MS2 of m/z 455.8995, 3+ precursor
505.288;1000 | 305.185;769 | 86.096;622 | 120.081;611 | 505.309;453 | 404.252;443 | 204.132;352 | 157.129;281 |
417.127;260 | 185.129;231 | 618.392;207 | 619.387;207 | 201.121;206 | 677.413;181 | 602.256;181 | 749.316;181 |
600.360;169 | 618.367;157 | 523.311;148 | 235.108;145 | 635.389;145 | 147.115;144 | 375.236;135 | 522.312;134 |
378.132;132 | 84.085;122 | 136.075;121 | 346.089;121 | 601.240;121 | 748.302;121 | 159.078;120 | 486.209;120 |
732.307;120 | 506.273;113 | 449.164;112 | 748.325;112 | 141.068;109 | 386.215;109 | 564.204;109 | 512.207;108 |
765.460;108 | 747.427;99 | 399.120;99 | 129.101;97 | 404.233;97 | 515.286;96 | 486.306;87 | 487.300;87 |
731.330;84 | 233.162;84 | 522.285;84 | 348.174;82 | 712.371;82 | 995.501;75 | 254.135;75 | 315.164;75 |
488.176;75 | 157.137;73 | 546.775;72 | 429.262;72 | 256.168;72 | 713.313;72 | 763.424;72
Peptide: ALADDDFLTVTGK
Certainty: very strong, 99%
Modifications: none | Precursor error: -4.2 ppm | Matched intensity: 56% | Source protein: DNA replication licensing factor MCM4 (MCM4, P33991) | Location: 846-858 | Taxon: Homo sapiens | Residues the ladder does not order: A1-L2
Fragment ions: [(86.096, "L/I immonium"), (120.081, "F immonium"), (129.101, "y(1)-H2O"), (141.068, "internal TG-H2O"), (147.115, "y(1)"), (157.137, "a(2)"), (159.078, "internal TG"), (185.129, "b(2)"), (204.132, "y(2)"), (256.168, "b(3)"), (305.185, "y(3)"), (346.089, "internal DDD"), (378.132, "internal DDF"), (404.252, "y(4)"), (417.127, "internal ADDD"), (487.300, "y(5)-H2O"), (505.288, "y(5)"), (546.775, "y(10)-H2O++"), (600.360, "y(6)-H2O"), (601.240, "b(6)"), (618.392, "y(6)"), (747.427, "y(7)-H2O"), (748.325, "b(7)"), (765.460, "y(7)"), (995.501, "y(9)")]

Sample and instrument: Species: Homo sapiens. Experimental condition: material: induced pluripotent stem cells; strain: 32R1-P32. Digested with trypsin. Spectra were acquired on TripleTOF 5600.